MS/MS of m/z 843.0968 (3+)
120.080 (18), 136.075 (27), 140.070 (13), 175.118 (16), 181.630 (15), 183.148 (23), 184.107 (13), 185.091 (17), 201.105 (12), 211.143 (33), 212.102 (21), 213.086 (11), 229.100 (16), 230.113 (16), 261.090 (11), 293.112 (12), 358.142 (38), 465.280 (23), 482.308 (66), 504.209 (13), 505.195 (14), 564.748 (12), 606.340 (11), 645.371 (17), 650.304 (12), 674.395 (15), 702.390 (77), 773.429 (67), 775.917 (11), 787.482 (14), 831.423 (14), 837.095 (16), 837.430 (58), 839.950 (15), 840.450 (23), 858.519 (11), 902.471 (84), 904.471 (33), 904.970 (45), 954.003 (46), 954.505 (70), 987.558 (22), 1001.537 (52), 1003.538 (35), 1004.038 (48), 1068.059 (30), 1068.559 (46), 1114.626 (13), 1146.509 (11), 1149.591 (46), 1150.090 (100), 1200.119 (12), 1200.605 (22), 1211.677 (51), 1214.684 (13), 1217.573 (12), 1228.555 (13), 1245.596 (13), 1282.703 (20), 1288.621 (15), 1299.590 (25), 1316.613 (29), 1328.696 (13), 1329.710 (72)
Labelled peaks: -
Leading candidate: no peptide assigned

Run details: Source organism: Arabidopsis thaliana. Recorded for this sample: genotype: DCS2 overexpression (YFP tag); treatment: immunoprecipitation bait DCS2 (YFP tag). Protein digestion was performed with trypsin. Fragmentation by HCD; spectra measured on Orbitrap Fusion.